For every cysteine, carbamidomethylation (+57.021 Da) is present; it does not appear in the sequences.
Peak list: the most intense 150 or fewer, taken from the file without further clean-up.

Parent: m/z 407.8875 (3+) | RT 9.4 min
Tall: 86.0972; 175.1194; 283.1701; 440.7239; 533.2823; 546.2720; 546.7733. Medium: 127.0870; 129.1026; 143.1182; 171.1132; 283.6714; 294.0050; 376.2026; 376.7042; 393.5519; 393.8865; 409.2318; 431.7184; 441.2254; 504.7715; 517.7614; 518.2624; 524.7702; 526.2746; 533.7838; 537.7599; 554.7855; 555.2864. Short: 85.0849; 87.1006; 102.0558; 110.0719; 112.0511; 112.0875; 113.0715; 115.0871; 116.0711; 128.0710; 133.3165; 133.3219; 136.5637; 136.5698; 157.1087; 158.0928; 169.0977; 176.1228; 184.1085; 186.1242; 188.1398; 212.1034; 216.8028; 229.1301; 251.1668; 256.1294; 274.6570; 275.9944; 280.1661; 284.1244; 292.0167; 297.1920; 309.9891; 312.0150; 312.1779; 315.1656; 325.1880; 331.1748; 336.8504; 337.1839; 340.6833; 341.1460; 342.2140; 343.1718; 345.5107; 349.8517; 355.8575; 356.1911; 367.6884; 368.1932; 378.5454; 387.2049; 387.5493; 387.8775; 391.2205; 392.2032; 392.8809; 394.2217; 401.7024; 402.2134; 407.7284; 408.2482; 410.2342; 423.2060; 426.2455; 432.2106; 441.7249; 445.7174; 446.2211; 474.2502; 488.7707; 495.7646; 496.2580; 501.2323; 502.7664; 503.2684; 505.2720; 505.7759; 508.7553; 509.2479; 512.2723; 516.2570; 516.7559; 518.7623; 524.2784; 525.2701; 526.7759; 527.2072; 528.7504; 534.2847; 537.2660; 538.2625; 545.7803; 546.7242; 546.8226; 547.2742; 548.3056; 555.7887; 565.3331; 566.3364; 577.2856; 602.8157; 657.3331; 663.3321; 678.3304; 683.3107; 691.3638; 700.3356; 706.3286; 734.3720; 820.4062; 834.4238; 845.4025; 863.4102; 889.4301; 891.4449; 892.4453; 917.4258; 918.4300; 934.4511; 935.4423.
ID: LGK[+43.0058]EADRPHR (prob. 0.80); or [+43.0058]-LGKEADRPHR (prob. 0.10)
Organism: Candidatus Nitrospira
Precursor neutral mass: 1220.641 Da
Peak labels (top candidate): 175.1194: y1; 312.1779: y2; 565.3331: y4; 283.1701: y4^2; 340.6833: y5^2; 376.2026: y6^2; 440.7239: y7^2; 526.2746: y8^2; 554.7855: y9^2; 171.1132: b2; 342.2140: b3; 157.1087: y1-18; 158.0928: y1-17; 391.2205: y3-18; 392.2032: y3-17; 548.3056: y4-17; 274.6570: y4-17^2; 663.3321: y5-17; 734.3720: y6-17; 367.6884: y6-17^2; 863.4102: y7-17; 431.7184: y7-18^2; 432.2106: y7-17^2; 517.7614: y8-17^2; 545.7803: y9-18^2; 546.2720: y9-17^2; 325.1880: b3-17; 143.1182: a2; 402.2134: p-17^3; 229.1301: GK[+43.0058] internal; 343.1718: ADR internal; 86.0972: imm(L/I); 102.0558: imm(E); 110.0719: imm(H); 112.0875: imm(R-17); 87.1006: imm(L/I)+i; 176.1228: y1+i; 283.6714: y4^2+i; 368.1932: y6-17^2+i; 376.7042: y6^2+i; 441.2254: y7^2+i; 441.7249: y7^2+2i; 518.2624: y8-17^2+i; 518.7623: y8-17^2+2i; 526.7759: y8^2+i; 546.7733: y9-17^2+i; 547.2742: y9-17^2+2i; 555.2864: y9^2+i; 555.7887: y9^2+2i; 566.3364: y4+i

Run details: Sample: Candidatus Nitrospira inopinata. Protease used: trypsin. How were the spectra acquired? On Q Exactive HF, using HCD.